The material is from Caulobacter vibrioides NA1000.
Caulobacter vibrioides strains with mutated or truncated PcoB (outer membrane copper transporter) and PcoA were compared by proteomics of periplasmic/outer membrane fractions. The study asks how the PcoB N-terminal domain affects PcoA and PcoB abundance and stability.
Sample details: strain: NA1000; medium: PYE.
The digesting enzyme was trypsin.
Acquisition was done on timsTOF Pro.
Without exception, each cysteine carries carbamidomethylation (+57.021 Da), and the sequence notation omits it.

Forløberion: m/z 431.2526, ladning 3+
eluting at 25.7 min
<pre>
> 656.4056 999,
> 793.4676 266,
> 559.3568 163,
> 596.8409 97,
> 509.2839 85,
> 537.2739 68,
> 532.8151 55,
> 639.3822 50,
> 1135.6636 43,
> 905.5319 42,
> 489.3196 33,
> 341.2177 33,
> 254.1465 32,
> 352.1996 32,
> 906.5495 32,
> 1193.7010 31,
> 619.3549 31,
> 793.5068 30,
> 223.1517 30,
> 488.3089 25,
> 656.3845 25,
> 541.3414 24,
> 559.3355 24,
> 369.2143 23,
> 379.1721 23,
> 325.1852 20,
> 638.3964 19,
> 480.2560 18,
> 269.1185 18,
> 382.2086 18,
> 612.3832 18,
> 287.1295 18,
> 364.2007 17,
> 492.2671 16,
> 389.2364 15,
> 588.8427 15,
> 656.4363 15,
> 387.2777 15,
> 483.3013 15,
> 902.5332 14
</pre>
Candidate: VGAGTLHPATVLR
Probability correct: 0.99
Modifications: none
Monoisotopic mass: 1290.7408 Da
Error: -3.7 ppm
Backbone bonds with an ion: 8 of 12
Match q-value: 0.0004
Source protein: Glycine--tRNA ligase alpha subunit (glyQ, B8H516)
Peptide ends: one end was not made by the enzyme
Matched peaks: 352.1996 = TLH internal, 369.2143 = PATV internal, 387.2777 = y(3), 532.8151 = y(10)²⁺, 541.3414 = y(5)-H2O, 559.3355 = y(11)-H2O²⁺, 559.3568 = y(5), 596.8409 = y(12)²⁺, 638.3964 = y(6)-H2O, 639.3822 = y(6)-NH3, 656.4056 = y(6), 793.4676 = y(7), 906.5495 = y(8), 1135.6636 = y(11)